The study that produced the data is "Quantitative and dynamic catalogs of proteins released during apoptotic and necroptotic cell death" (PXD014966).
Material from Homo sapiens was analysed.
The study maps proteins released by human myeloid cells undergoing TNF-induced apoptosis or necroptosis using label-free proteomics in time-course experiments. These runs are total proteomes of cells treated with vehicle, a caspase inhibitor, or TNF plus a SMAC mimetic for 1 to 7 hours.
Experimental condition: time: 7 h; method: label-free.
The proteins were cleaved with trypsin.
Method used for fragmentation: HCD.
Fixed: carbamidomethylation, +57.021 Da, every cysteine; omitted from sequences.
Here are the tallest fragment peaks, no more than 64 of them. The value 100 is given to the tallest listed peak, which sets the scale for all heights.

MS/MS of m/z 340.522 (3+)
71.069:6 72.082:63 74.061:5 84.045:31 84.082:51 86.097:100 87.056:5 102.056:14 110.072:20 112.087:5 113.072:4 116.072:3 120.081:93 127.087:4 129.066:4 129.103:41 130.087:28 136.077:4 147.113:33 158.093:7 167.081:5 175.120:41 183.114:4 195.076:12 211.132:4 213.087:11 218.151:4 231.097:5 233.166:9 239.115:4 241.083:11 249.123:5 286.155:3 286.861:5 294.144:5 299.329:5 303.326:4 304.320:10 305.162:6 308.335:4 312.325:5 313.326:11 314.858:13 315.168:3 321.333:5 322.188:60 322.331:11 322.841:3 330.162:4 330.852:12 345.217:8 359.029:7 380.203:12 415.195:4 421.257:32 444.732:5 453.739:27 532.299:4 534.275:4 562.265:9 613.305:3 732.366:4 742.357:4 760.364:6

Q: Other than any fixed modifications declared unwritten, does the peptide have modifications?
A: No reportable modification.

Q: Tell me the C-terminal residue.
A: Residue: lysine (K).

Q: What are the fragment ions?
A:
- y1, 147.113
- y1(2+), 74.061
- y3, 345.217
- y6(2+), 380.203
- y7(2+), 453.739
- y1-H2O, 129.103
- y1-NH3, 130.087
- y2-NH3(2+), 116.072
- y7-H2O(2+), 444.732
- a2, 233.166
- internal-ERE, 415.195
- internal-FERE, 562.265
- imm. E-H2O, 84.045
- imm. K-NH3, 84.082
- imm. L/I, 86.097
- imm. E, 102.056
- imm. R-NH3, 112.087
- imm. F, 120.081

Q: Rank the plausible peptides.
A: LFEREPTK
Certainty: 98%

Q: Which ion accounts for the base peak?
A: m/z 86.097 is labelled imm. L/I, which refers to the immonium ion of leucine or isoleucine.

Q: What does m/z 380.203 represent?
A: The peak at m/z 380.203 is assigned to y6(2+), which represents the last 6 residues (EREPTK), charge 2+.

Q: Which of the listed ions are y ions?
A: y1, y3, y6 and y7.